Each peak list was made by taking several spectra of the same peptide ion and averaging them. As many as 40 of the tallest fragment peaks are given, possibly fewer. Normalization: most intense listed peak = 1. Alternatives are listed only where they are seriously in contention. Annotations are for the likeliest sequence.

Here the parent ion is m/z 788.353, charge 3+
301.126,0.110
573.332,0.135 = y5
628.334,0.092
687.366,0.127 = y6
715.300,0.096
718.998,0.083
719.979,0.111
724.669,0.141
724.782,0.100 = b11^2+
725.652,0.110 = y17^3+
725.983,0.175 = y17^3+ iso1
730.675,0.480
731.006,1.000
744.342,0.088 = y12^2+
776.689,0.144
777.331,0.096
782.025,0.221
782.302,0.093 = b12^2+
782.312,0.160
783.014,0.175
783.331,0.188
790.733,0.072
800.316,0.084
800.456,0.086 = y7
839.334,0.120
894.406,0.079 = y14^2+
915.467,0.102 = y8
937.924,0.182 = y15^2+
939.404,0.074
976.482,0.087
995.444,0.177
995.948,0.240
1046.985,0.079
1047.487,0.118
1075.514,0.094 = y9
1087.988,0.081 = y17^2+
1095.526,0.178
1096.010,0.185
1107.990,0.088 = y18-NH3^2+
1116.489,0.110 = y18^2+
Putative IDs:
- MGWNSWNHFQC[+57.0215]DINEAVVR (confidence 99%)
Mods: carbamidomethylation on C11 | Elemental formula: C103H147N31O30S2 | Monoisotopic mass: 2362.0372 Da | Share of listed intensity explained: 27% | Bonds covered: 10 of 18

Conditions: Organism: Zea mays. Fragmentation technique: CID.